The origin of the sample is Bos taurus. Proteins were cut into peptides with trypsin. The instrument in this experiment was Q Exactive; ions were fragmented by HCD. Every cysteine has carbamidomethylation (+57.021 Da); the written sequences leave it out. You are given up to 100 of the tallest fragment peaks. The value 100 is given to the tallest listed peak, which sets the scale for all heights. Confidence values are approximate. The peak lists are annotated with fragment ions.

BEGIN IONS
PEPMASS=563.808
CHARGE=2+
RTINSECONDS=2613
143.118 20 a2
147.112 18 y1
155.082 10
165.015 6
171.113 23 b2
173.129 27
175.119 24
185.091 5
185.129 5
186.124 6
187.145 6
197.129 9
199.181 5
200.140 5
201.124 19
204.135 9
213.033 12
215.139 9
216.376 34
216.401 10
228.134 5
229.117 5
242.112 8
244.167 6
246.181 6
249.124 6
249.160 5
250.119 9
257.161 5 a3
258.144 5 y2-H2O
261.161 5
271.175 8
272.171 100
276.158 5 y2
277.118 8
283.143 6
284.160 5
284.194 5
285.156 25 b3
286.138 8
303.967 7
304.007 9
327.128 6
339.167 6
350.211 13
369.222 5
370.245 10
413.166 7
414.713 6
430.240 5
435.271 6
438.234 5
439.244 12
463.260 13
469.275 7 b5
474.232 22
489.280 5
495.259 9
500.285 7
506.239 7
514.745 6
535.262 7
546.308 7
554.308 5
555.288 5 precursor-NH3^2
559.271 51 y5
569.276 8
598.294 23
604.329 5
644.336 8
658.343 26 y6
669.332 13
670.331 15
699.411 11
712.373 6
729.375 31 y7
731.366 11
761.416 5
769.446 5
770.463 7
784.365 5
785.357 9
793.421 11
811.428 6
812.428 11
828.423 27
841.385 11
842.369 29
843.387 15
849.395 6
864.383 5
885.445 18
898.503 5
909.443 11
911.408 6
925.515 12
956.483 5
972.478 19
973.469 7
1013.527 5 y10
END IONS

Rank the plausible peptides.
LGNLAVPADEK
How sure: near certain, 99%
Likely also present: GLLGDAPNDPR (2+), giving 175.119: y1, 272.171: y2, 284.194: b3, 598.294: y5, 669.332: y6, 841.385: y8